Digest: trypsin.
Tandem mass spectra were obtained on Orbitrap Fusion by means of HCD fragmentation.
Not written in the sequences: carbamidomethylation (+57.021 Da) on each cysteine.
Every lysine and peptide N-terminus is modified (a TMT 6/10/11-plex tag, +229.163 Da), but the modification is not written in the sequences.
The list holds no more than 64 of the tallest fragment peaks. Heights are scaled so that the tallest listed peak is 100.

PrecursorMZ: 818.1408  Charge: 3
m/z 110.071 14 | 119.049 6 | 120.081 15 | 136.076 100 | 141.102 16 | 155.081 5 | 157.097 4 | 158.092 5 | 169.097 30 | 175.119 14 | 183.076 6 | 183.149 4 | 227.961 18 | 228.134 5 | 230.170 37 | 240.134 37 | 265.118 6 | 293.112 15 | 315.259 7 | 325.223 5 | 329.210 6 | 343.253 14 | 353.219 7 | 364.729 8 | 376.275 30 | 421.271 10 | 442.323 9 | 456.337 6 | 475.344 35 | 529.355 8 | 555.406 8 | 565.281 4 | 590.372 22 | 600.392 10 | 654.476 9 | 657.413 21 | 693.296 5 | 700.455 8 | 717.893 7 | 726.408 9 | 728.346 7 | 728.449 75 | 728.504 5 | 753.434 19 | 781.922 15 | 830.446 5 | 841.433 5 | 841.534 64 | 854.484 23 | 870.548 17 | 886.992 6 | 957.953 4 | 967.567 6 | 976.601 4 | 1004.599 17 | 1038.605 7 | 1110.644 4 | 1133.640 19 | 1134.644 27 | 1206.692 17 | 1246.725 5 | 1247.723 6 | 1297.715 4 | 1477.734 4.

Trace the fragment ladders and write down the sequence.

A neutral mass of 2451.401 Da follows from the precursor at m/z 818.1408 with charge 3+.

y ions read from the C-terminal end; the starting point is water plus a proton (19.018):
y1 376.275: +357.257 = K(+229.16)
y2 475.344: +99.069 = V
y3 590.372: +115.028 = D
y4 753.434: +163.062 = Y
y5 854.484: +101.050 = T
y6 967.567: +113.083 = L/I
y7 1038.605: +71.038 = A
y9 1206.692: +168.087 = a mass that would fit A + P
MH+ minus the last y ion: 1245.72 = an open gap

b series, reading in from the N-terminus, initial value a proton (1.007):
b1 343.253: +342.246 = L/I with the terminal +229.16
b2 442.323: +99.070 = V
b3 529.355: +87.032 = S
b4 600.392: +71.037 = A
b5 657.413: +57.021 = G
b6 728.449: +71.036 = A
b7 841.534: +113.085 = L/I
b8 1004.599: +163.065 = Y
b9 1133.640: +129.041 = E
b10 1246.725: +113.085 = L/I

That gives LVSAGALYEL[168.087 Da]ALTYDVK; these steps do not settle the rest. Read L as L or I.

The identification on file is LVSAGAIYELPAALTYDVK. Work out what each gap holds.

168.087 = PA (calculated 168.090)
Whole peptide: calculated 2451.403 Da, measured 2451.401.

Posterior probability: 0.99
Explained peaks: 136.076 is imm. Y; 141.102 is int PA-CO; 169.097 is int PA; 230.170 is tag ion; 240.134 is int PAA; 265.118 is int TY; 293.112 is int YE; 315.259 is a(1)+; 343.253 is b(1)+; 353.219 is int LPAA; 376.275 is y(1)+; 442.323 is b(2)+; 475.344 is y(2)+; 529.355 is b(3)+; 590.372 is y(3)+; 600.392 is b(4)+; 657.413 is b(5)+; 700.455 is a(6)+; 728.449 is b(6)+; 753.434 is y(4)+; 841.534 is b(7)+; 854.484 is y(5)+; 967.567 is y(6)+; 976.601 is a(8)+; 1004.599 is b(8)+; 1038.605 is y(7)+; 1133.640 is b(9)+; 1134.644 is b(9)+ isotope; 1206.692 is y(9)+; 1246.725 is b(10)+; 1247.723 is b(10)+ isotope